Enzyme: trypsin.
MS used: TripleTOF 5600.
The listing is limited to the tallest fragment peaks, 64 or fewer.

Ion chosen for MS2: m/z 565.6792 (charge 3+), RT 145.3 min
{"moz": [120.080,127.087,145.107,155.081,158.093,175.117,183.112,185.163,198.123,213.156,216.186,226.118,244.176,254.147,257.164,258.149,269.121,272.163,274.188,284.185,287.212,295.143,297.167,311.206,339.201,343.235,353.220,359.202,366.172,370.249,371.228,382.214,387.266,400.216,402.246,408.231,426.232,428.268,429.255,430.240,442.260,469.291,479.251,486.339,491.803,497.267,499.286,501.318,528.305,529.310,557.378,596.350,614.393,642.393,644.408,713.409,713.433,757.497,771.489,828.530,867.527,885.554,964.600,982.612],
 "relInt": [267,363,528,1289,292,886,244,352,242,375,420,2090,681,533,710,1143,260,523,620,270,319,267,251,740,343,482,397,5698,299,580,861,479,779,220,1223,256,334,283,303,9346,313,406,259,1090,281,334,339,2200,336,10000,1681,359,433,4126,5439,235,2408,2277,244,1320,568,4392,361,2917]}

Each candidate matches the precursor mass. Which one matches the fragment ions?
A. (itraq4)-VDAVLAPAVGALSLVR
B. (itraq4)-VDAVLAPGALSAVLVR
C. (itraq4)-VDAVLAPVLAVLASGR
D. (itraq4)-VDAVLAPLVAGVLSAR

B, i.e. (itraq4)-VDAVLAPGALSAVLVR. Compare the matched b and y ions: 12 for A, 17 for B, 10 for C and 10 for D.

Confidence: firm, 99%
Peak labels:
127.09 → int(PG-CO)
145.11 → whole tag
155.08 → int(PG)
158.09 → y(1)-NH3
175.12 → y(1)
216.19 → a(1)
226.12 → int(APG)
244.18 → b(1)
257.16 → y(2)-NH3
274.19 → y(2)
339.20 → int(LAPG)
359.20 → b(2)
370.25 → y(3)-NH3
371.23 → int(LSAV)
387.27 → y(3)
402.25 → a(3)
426.23 → int(PGALS)
430.24 → b(3)
486.34 → y(4)
491.80 → y(10)++
501.32 → a(4)
529.31 → b(4)
557.38 → y(5)
642.39 → b(5)
644.41 → y(6)
713.43 → b(6)
757.50 → y(7)
828.53 → y(8)
867.53 → y(9)-H2O
885.55 → y(9)
964.60 → y(10)-H2O
982.61 → y(10)